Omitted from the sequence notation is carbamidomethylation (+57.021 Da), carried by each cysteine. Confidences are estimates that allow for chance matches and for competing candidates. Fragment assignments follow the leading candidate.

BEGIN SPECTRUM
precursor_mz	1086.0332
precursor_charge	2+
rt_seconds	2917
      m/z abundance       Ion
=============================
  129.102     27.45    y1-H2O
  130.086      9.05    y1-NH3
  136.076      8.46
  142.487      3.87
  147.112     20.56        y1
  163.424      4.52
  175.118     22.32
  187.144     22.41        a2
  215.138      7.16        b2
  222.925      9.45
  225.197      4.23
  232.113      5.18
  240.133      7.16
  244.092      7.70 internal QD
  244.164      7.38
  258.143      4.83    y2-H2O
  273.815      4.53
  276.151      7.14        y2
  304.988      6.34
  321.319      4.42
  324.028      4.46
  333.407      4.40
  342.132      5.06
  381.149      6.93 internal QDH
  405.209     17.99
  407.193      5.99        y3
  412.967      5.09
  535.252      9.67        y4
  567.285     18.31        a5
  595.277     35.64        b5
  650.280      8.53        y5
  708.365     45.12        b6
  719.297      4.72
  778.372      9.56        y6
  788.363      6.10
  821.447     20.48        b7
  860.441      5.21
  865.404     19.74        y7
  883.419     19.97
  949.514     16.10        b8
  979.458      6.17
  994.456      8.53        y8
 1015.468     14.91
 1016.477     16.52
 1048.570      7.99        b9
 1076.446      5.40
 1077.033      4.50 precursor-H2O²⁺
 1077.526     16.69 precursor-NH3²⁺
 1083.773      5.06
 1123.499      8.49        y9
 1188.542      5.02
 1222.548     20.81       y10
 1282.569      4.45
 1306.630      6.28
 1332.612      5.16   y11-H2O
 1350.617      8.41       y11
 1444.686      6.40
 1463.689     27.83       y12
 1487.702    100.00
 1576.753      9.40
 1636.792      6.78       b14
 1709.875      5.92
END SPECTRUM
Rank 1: TIQDHLLQVEESKDQMEK 99%
Chemical formula: C91H151N25O34S; Monoisotopic mass: 2170.0576 Da; Precursor mass error: -2.6 ppm; Bond coverage: 14 of 17; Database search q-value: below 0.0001; Source protein: Nucleoprotein TPR (Tpr, F6ZDS4); Location: 397-414; Neutral mass: 2170.052 Da; Residues the ladder does not order: T1-I2, Q3-H5

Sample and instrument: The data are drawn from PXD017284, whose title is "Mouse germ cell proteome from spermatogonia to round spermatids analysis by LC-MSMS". Sampled organism(s): Mus musculus. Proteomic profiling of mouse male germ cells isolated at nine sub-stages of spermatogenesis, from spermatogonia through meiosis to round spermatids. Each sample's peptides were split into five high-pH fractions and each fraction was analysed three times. Conditions of this sample: material: male germ cells; time: round spermatids; fraction: fraction 1. The digest was prepared with trypsin. Spectra were acquired by HCD fragmentation; the instrument was Q Exactive HF.